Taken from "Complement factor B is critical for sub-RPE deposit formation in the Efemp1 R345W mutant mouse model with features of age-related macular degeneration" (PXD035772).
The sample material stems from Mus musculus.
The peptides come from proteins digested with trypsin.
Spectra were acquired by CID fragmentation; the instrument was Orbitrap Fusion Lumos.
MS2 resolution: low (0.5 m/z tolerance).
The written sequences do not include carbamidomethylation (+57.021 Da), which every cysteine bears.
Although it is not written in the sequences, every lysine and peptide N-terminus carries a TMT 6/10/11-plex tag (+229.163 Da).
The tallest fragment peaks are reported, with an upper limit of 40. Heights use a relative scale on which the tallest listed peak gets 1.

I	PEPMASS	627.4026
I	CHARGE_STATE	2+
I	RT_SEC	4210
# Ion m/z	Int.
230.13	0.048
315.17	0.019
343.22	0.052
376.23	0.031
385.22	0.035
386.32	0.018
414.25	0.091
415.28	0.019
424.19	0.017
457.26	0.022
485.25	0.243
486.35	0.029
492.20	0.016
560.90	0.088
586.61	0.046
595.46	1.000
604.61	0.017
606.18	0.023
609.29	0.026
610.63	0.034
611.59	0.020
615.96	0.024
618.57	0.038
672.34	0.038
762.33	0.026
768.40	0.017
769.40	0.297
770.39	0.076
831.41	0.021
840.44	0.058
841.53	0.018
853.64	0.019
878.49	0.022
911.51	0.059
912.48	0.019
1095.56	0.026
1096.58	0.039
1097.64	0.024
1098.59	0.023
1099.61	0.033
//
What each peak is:
315.17 → a1
343.22 → b1
376.23 → y1
385.22 → y5^2
414.25 → b2
415.28 → b2 isotope
457.26 → a3
485.25 → b3
618.57 → precursor-H2O^2
672.34 → y4
769.40 → y5
770.39 → y5 isotope
840.44 → y6
841.53 → y6 isotope
878.49 → b7
911.51 → y7
912.48 → y7 isotope
Best hit: LAAPPAQK, probability 99%
Mods: only the fixed ones
Formula: C52[13C]8H102N12[15N]2O14
Error: -0.2 ppm
Intensity explained: 41%
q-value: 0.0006
Protein: DNA polymerase delta subunit 3 (Pold3, Q9EQ28)
Protein's organism: Mus musculus
Precursor neutral mass: 1252.791 Da